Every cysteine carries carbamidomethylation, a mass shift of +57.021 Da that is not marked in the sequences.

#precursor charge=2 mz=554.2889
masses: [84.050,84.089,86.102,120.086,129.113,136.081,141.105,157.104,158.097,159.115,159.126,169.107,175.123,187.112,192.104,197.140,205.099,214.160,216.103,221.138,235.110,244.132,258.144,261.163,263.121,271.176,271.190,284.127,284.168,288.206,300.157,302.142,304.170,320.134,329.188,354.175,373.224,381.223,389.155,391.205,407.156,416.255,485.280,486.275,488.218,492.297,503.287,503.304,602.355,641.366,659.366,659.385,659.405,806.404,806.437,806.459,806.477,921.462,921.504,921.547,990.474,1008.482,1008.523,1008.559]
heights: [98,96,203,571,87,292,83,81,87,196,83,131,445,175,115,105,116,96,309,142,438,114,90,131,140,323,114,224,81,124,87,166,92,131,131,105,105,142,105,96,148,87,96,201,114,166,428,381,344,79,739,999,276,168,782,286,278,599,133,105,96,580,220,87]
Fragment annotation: 175.123 (y1), 288.206 (y2), 416.255 (y3), 503.287 (y4), 602.355 (y5), 659.385 (y6), 806.459 (y7), 921.462 (y8), 1008.523 (y9), 187.112 (b2), 302.142 (b3), 158.097 (y1-NH3), 271.176 (y2-NH3), 485.280 (y4-H2O), 486.275 (y4-NH3), 641.366 (y6-H2O), 990.474 (y9-H2O), 284.127 (b3-H2O), 488.218 (b5-H2O), 159.115 (a2), 244.132 (internal GVS), 304.170 (internal FGV), 329.188 (internal SQL), 391.205 (internal FGVS), 407.156 (internal SDFG), 129.113 (imm(R))
Leading candidate: VSDFGVSQLR
How sure: 99%
Alternative assignments: -
Modifications: none
Chemical formula: C48H78N14O16
Calculated mass: 1106.5720 Da
Error: -7.9 ppm
Bonds covered: 9 of 9
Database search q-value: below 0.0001
Residues whose order the peaks leave open: none

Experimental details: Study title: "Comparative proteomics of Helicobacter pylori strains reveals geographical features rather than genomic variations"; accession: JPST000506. The sample: organism: Helicobacter pylori. Proteolysis was carried out with trypsin.